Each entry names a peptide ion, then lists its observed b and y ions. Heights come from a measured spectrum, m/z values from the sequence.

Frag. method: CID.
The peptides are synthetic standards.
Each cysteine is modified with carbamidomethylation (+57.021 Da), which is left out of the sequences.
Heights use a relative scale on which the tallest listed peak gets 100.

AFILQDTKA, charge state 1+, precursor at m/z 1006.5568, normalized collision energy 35
319.198	3	y3+
332.197	52	b3+
434.225	13	y4+
445.281	44	b4+
562.283	13	y5+
573.340	30	b5+
675.367	50	y6+
688.366	57	b6+
788.451	45	y7+
789.414	100	b7+
917.509	57	b8+
935.520	45	y8+

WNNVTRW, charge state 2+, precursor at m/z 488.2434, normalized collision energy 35
205.097	100	y1+
301.130	33	b2+
361.198	14	y2+
386.198	17	b6++
395.204	14	y6++
415.172	17	b3+
462.246	76	y3+
514.241	21	b4+
561.314	21	y4+
615.289	5	b5+
675.357	67	y5+
771.390	62	b6+
789.400	21	y6+

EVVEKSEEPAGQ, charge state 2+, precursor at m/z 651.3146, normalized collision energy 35
204.098	3	y2+
229.118	4	b2+
275.135	3	y3+
328.187	4	b3+
372.188	100	y4+
423.204	2	y8++
457.229	8	b4+
465.724	4	b8++
487.725	1	y9++
501.230	15	y5+
514.251	1	b9++
537.259	21	y10++
549.769	2	b10++
578.280	8	b11++
585.324	9	b5+
586.793	23	y11++
630.273	15	y6+
672.356	4	b6+
717.305	12	y7+
801.399	12	b7+
845.400	16	y8+
930.441	75	b8+
974.443	18	y9+
1027.494	2	b9+
1073.511	10	y10+
1098.531	10	b10+
1155.553	9	b11+

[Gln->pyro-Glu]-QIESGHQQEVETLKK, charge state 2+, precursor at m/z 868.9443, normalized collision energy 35
275.208	15	y2+
354.166	4	b3+
388.292	12	y3+
423.750	2	y7++
441.198	6	b4+
446.201	1	b8++
487.779	2	y8++
489.340	42	y4+
498.219	3	b5+
510.723	15	b9++
551.809	8	y9++
560.257	8	b10++
618.382	39	y5+
620.338	52	y10++
624.778	3	b11++
635.278	63	b6+
648.849	31	y11++
675.302	13	b12++
692.365	100	y12++
717.451	53	y6+
756.886	22	y13++
763.337	78	b7+
795.892	21	b14++
813.428	2	y14++
846.493	46	y7+
891.396	40	b8+
974.552	57	y8+
1020.438	86	b9+
1102.610	81	y9+
1119.506	87	b10+
1239.669	14	y10+
1248.549	96	b11+
1296.691	9	y11+
1349.597	29	b12+
1383.723	4	y12+
1462.681	44	b13+
1590.776	23	b14+

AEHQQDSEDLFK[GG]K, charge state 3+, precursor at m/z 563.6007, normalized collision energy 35
201.087	6	b2+
268.663	1	y3++
297.635	1	b5++
325.205	8	y4++
338.146	3	b3+
355.149	6	b6++
382.719	7	y5++
389.251	25	y2+
398.665	11	b7++
447.240	4	y6++
463.186	12	b8++
466.204	4	b4+
490.756	20	y7++
520.699	53	b9++
536.319	100	y3+
548.269	2	y8++
577.241	24	b10++
594.263	9	b5+
612.299	1	y9++
649.403	24	y4+
650.776	12	b11++
676.328	3	y10++
709.290	19	b6+
744.857	8	y11++
764.430	39	y5+
771.845	20	b12++
796.322	8	b7+
893.473	7	y6+
925.365	8	b8+
980.505	2	y7+
1040.392	16	b9+
1153.476	3	b10+
1300.544	1	b11+